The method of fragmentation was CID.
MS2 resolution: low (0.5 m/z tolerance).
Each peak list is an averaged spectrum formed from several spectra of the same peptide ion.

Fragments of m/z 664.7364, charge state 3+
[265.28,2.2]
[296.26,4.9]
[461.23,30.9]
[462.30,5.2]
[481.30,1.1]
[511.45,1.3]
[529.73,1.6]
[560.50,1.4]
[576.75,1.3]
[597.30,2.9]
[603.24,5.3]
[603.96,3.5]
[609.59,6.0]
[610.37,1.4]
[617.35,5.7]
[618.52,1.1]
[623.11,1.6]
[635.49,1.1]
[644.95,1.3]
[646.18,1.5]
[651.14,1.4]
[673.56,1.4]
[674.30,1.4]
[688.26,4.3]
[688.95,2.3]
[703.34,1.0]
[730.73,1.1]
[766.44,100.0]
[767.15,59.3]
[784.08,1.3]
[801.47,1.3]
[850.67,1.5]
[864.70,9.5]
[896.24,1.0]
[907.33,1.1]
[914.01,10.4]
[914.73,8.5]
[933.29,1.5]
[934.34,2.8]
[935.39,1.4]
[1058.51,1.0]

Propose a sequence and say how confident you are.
{"[iTRAQ8plex]-ALALGASGIFIGRPVVF": "99%"}

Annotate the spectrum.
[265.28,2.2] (y2)
[296.26,4.9] (?)
[461.23,30.9] (y4)
[462.30,5.2] (y4 iso1)
[481.30,1.1] (?)
[511.45,1.3] (?)
[529.73,1.6] (?)
[560.50,1.4] (?)
[576.75,1.3] (?)
[597.30,2.9] (?)
[603.24,5.3] (b10^2)
[603.96,3.5] (?)
[609.59,6.0] (?)
[610.37,1.4] (?)
[617.35,5.7] (y5)
[618.52,1.1] (y5 iso1)
[623.11,1.6] (?)
[635.49,1.1] (?)
[644.95,1.3] (?)
[646.18,1.5] (?)
[651.14,1.4] (?)
[673.56,1.4] (?)
[674.30,1.4] (?)
[688.26,4.3] (b12^2)
[688.95,2.3] (?)
[703.34,1.0] (?)
[730.73,1.1] (?)
[766.44,100.0] (b13^2)
[767.15,59.3] (?)
[784.08,1.3] (?)
[801.47,1.3] (?)
[850.67,1.5] (?)
[864.70,9.5] (b15^2)
[896.24,1.0] (?)
[907.33,1.1] (?)
[914.01,10.4] (b16^2)
[914.73,8.5] (?)
[933.29,1.5] (?)
[934.34,2.8] (y8)
[935.39,1.4] (y8 iso1)
[1058.51,1.0] (?)

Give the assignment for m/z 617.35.
The peak at m/z 617.35 is y5: the last 5 residues (RPVVF), charge 1+.